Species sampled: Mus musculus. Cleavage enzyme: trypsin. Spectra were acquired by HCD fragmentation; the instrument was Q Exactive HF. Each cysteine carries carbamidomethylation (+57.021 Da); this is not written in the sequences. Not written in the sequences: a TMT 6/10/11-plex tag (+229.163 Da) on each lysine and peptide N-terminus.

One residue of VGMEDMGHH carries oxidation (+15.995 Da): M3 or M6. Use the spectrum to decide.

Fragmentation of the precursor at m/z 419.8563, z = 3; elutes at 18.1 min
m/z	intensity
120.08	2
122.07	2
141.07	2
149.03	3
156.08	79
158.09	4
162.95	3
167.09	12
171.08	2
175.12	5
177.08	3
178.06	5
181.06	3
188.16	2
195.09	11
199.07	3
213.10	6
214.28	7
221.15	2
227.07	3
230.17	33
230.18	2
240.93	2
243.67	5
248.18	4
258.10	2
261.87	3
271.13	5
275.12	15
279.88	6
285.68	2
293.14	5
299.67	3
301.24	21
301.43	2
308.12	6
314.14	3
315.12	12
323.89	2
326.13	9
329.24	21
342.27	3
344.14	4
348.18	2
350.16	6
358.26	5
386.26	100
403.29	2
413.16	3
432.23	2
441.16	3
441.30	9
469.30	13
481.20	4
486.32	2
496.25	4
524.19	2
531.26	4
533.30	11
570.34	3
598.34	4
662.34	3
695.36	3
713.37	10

The ions y(4) at 481.20, b(3) at 533.30 and b(4) at 662.34 fit M3 and not M6. The modification resides on M3; written in full, VGM(ox)EDMGHH.

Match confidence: 0.99
Annotation:
ion	m/z
y(1)	156.08
GH-CO internal	167.09
GH internal	195.09
cleaved tag	230.17
y(2)-H2O	275.12
y(2)	293.14
a(1)	301.24
MGH internal	326.13
b(1)	329.24
y(3)	350.16
a(2)	358.26
b(2)	386.26
DMGH internal	441.16
b(3)-CH4SO	469.30
y(4)	481.20
b(3)	533.30
b(4)-CH4SO	598.34
b(4)	662.34
b(5)-CH4SO	713.37